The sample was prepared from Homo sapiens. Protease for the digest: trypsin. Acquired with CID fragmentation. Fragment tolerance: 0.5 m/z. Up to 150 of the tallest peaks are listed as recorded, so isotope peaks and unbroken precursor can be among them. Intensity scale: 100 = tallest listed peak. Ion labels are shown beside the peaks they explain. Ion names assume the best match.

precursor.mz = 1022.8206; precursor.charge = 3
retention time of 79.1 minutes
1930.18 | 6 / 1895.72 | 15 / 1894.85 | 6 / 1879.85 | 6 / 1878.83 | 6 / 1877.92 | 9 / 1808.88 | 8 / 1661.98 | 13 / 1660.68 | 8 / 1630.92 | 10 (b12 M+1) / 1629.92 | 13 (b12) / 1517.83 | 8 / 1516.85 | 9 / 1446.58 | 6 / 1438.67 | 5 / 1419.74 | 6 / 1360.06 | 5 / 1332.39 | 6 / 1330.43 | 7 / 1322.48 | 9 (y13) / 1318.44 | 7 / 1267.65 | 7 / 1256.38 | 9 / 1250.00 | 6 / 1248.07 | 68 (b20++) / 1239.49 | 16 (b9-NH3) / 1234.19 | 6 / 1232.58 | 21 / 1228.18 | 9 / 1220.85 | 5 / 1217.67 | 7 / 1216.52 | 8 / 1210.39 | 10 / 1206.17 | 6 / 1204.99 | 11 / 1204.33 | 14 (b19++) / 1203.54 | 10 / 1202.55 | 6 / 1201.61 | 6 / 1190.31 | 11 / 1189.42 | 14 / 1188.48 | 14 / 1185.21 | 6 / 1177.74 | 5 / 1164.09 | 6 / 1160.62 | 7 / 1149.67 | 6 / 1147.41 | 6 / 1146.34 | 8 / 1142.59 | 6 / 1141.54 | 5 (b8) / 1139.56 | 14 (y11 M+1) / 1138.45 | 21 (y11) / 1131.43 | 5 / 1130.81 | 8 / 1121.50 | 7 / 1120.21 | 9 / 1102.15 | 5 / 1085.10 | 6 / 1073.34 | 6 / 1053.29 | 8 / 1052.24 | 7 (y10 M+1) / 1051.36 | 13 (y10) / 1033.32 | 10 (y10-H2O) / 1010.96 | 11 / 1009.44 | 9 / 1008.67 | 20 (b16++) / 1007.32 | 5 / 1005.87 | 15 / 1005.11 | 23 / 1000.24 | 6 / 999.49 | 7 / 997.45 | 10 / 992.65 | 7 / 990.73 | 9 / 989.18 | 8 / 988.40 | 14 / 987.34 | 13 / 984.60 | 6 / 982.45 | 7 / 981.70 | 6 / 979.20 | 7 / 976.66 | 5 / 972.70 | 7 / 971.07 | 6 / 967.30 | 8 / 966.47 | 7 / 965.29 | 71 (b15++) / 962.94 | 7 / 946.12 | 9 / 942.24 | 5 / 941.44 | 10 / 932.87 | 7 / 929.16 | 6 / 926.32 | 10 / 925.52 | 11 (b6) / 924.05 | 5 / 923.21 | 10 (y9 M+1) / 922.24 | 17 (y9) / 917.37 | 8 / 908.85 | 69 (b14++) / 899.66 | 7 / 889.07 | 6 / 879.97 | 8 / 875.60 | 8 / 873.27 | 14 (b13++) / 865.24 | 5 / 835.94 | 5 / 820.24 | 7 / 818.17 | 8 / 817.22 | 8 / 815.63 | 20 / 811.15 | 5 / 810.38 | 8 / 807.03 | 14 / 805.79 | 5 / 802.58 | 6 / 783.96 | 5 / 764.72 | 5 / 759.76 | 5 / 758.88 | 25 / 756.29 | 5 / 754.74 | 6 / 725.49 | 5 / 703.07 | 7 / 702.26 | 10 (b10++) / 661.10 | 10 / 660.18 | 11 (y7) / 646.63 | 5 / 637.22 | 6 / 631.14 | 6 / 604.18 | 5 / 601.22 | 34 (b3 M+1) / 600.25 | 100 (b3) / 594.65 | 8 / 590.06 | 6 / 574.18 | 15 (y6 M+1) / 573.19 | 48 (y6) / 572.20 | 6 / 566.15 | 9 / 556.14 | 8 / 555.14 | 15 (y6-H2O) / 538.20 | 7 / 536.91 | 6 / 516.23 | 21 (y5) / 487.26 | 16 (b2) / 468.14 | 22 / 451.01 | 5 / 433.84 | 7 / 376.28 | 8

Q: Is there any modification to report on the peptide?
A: Yes, the peptide has a TMT 6/10/11-plex tag on the N-terminus.

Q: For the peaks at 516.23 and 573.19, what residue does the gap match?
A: With a residue mass of 57.02, glycine (G) matches the gap of 56.96.

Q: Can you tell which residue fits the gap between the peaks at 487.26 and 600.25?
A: Gap 112.99: leucine or isoleucine (L/I), residue mass 113.08.

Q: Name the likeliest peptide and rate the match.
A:
  [TMT6plex]-EQLPPMSEDFLLDALSEDFSGPQNAS: 99%

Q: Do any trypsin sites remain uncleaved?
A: No missed cleavages.

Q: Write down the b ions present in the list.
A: b2, b3, b6, b8, b10, b12, b13, b14, b15, b16, b19 and b20.